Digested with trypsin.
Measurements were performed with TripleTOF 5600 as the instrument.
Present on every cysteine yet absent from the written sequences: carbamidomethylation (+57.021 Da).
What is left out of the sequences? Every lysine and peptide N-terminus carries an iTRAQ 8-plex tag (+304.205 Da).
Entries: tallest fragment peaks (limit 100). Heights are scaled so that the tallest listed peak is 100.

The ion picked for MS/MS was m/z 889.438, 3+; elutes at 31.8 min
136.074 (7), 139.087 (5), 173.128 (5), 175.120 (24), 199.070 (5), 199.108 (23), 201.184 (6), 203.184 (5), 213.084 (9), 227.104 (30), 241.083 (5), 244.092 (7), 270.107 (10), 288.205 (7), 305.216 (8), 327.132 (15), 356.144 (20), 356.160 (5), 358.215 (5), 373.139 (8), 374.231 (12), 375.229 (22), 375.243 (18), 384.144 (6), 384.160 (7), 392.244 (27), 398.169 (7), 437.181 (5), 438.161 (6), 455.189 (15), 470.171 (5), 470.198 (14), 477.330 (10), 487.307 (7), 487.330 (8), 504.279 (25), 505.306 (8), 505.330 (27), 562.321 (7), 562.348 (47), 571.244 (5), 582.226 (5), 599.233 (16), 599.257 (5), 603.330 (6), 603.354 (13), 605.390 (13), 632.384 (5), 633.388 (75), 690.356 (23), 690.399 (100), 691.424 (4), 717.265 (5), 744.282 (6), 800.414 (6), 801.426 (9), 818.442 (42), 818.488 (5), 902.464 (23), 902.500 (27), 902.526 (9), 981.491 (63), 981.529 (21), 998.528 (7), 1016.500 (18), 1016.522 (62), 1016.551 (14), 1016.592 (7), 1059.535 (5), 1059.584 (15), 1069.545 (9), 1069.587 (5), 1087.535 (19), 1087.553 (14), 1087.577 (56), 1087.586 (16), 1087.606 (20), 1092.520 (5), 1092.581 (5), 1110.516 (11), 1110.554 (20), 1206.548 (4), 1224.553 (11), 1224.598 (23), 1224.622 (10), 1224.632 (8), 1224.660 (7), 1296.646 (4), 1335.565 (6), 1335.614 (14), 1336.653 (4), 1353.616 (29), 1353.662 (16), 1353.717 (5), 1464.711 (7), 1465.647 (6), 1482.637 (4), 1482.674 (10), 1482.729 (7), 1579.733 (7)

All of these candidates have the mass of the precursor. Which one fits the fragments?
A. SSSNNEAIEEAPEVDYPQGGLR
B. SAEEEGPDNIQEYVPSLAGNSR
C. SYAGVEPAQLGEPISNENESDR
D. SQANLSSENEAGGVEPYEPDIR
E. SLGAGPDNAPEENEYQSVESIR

Answer: E

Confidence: 99%
Marked peaks: 690.399: b5 | 633.388: b4 | 981.491: y8 | 1016.522: b8 | 1087.577: b9 | 562.348: b3 | 818.442: y7 | 227.104: int(PE) | 1353.616: y11 | 392.244: b1 | 505.330: b2 | 902.500: b7 | 504.279: y4 | 175.120: y1 | 1224.598: y10 | 199.108: int(PE-CO) | 375.229: y3 | 1110.554: y9 | 356.144: int(PEE) | 599.233: int(PEENE) | 327.132: int(PDN) | 1335.614: y11-H2O | 605.390: a4 | 603.354: y5 | 270.107: int(GPD) | 477.330: a2 | 1482.674: y12 | 801.426: y7-NH3 | 1069.545: b9-H2O | 373.139: int(EEN) | 305.216: tag ion | 136.074: Y immonium | 1579.733: y13 | 244.092: int(EN) | 998.528: b8-H2O | 288.205: y2 | 398.169: int(PDNA) | 1465.647: y12-NH3 | 800.414: y7-H2O | 358.215: y3-NH3 | 1092.520: y9-H2O | 1296.646: b11-NH3